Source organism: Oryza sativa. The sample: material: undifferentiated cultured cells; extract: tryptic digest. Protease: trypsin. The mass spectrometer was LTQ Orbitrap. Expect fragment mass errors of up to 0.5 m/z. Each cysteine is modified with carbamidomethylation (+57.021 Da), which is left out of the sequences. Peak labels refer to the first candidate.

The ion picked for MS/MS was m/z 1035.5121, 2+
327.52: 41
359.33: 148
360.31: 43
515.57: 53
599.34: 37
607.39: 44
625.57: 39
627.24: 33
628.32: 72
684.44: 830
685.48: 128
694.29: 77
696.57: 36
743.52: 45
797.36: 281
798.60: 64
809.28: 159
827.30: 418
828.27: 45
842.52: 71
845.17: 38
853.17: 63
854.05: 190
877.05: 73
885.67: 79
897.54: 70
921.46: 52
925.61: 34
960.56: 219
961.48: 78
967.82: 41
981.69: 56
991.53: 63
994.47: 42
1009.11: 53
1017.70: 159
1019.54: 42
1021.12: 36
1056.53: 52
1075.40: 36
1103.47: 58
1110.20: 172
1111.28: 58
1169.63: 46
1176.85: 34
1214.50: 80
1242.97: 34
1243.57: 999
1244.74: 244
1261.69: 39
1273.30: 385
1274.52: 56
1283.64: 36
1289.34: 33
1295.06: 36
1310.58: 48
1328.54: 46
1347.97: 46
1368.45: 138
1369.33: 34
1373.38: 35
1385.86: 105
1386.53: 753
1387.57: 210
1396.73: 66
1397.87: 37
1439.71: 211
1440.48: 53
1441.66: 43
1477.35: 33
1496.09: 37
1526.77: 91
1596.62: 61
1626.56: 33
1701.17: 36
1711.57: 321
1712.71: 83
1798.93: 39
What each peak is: y3 +PSR = 359.33; y6 +PLD = 684.44; y7 +L = 797.36; y8 +Y = 960.56; y10 +PW = 1243.57; y12 +PV = 1439.71; y13 +S = 1526.77; y16²⁺ +AED = 921.46; b8 = 827.30; b10 +PW = 1110.20; b11 +Y = 1273.30; b12 +L = 1386.53; b14 +PL = 1596.62; b15 +D = 1711.57; b8-H2O = 809.28; b12-H2O = 1368.45; y3 isotope = 360.31; y6 isotope = 685.48; b8 isotope = 828.27; y8 isotope = 961.48; b10 isotope = 1111.28; y10 isotope = 1244.74; b12-H2O isotope = 1369.33; b12 isotope = 1387.57; b15 isotope = 1712.71
Leading candidate: DLAEDSPVPWYLPLDPSR (99%)
Calculated mass: 2069.0106 Da; Mass error: -0.4 ppm; Intensity explained: 68%; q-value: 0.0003; Order not shown by the fragments: D1-L2, A3-D5, P7-V8, P9-W10, P13-L14, P16-R18